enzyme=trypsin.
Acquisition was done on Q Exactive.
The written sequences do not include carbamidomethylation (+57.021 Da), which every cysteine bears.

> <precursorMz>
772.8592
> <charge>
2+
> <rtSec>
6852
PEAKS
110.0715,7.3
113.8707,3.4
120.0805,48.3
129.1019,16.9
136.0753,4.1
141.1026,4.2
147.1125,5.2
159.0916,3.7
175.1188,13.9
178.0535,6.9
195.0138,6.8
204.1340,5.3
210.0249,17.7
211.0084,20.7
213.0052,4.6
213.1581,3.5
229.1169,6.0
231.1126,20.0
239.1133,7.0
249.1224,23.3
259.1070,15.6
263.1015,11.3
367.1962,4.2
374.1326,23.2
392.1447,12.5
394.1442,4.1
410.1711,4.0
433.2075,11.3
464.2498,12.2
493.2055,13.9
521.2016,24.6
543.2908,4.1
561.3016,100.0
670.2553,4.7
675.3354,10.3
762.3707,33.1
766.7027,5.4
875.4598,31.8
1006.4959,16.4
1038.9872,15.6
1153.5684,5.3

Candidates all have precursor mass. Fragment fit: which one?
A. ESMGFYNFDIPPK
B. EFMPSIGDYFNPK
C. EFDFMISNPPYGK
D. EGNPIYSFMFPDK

Answer: C
Per candidate, the matched b and y ions number 1 for A, 1 for B, 11 for C and 1 for D.

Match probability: 99%
Fragment matches: y1 +K 147.1125 | y2 +G 204.1340 | y3 +Y 367.1962 | y4 +P 464.2498 | y5 +P 561.3016 | y7 +SN 762.3707 | y8 +I 875.4598 | y9 +M 1006.4959 | y10 +F 1153.5684 | b3 +EFD 392.1447 | b5 +FM 670.2553 | y1-H2O 129.1019 | b2-H2O 259.1070 | b3-H2O 374.1326 | b4-H2O 521.2016 | a2 249.1224 | int FD 263.1015 | int DFM 394.1442 | int FDF 410.1711 | immonium F 120.0805 | immonium Y 136.0753